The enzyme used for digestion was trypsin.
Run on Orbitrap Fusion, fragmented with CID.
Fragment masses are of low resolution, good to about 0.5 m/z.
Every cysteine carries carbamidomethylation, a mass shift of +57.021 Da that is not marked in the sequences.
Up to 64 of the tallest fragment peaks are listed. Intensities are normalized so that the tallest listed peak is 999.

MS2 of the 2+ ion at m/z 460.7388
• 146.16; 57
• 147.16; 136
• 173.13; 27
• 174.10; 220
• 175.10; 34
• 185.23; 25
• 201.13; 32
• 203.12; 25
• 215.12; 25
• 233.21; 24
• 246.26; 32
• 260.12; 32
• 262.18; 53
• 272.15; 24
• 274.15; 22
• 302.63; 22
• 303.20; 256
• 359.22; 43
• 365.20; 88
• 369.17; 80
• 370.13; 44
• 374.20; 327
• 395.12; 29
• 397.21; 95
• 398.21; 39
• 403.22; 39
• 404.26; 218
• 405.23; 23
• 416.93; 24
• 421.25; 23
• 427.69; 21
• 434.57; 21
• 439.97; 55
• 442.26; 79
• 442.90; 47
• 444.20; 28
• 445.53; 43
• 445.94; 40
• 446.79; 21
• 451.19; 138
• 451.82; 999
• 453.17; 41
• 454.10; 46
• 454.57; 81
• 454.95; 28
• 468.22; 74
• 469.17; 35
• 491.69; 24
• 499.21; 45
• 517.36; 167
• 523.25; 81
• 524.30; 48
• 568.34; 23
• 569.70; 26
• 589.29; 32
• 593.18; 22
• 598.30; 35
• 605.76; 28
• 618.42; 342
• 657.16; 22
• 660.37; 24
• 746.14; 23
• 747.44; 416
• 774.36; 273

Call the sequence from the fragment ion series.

Precursor m/z 460.7388 at 2+ works out to 919.463 Da neutral mass.

y ladder, starting at 19.018 for water plus a proton, read from the C-terminus:
y1 147.16: +128.14 = K/Q
y2 246.26: +99.10 = V
y? 517.36: +271.10 = possibly D + R
y? 618.42: +101.06 = T
y? 747.44: +129.02 = E
Gap between the last y ion and the whole peptide (MH+): 173.03 = an unresolved gap

Series: b; read from: N-terminus; start: a proton (1.007):
b? 174.10: +173.09 = an unresolved gap
b? 774.36: +600.26 = an unresolved gap
Last b ion to whole peptide (MH+, less water): 128.10 = K/Q

Sequence with mass gaps: (173.09 Da)ET(271.10 Da)V(K/Q).

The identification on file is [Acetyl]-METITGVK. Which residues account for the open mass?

[Acetyl]-M weighs 173.051, for the gap of 173.09.
ITG weighs 271.153, for the gap of 271.10.
The whole peptide comes to 919.468 Da, against 919.463 measured.

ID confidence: 99%
Annotated peaks: 146.16 a1, 147.16 y1, 174.10 b1, 246.26 y2, 303.20 y3 or b2, 365.20 y7-H2O^2, 374.20 y7^2, 404.26 y4 or b3, 451.82 parent-H2O^2, 499.21 b4-H2O, 517.36 y5, 618.42 y6, 747.44 y7, 774.36 b7